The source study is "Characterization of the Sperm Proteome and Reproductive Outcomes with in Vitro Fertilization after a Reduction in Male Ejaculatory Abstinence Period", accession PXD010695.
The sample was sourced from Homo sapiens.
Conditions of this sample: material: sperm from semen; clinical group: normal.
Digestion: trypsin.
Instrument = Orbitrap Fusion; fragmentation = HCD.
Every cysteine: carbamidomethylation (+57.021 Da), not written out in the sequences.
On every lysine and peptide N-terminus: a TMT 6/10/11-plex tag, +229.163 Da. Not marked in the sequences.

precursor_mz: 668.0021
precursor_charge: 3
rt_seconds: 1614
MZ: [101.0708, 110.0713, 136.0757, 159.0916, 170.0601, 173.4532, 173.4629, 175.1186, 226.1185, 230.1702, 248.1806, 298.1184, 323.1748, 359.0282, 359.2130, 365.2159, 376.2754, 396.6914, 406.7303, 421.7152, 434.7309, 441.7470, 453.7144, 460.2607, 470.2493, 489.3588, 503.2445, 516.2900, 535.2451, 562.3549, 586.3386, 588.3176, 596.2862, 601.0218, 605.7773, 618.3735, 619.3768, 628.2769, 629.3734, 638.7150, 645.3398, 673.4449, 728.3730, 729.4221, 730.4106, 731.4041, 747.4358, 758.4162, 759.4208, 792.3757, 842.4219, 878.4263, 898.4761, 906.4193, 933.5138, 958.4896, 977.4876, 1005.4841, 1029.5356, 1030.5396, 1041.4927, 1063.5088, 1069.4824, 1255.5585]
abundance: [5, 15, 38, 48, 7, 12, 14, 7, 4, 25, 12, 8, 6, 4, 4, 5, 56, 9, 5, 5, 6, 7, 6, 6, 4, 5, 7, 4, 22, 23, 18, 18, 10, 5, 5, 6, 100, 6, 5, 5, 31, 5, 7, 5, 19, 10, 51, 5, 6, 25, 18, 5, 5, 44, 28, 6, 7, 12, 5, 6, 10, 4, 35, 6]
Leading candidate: ETQGM[Oxidation]NYWQGWK [0.99]
Precursor error: +1.2 ppm; Share of listed intensity explained: 68%; Bonds covered: 11 of 11; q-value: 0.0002; Precursor neutral mass: 2000.984 Da; Order not fixed by the main ion series: none
Fragment matches: y1+ 376.2754, y2+ 562.3549, y3+ 619.3768, y4+ 747.4358, y5+ 933.5138, b1+ 359.2130, b2+ 460.2607, b3+ 588.3176, b4+ 645.3398, b5+ 792.3757, b6+ 906.4193, b7+ 1069.4824, b8+ 1255.5585, y4-H2O+ 729.4221, y4-NH3+ 730.4106, b5-CH4SO+ 728.3730, b6-CH4SO+ 842.4219, b7-CH4SO+ 1005.4841, a6+ 878.4263, a7+ 1041.4927, imm. Q 101.0708, imm. Y 136.0757, imm. W 159.0916, cleaved tag 230.1702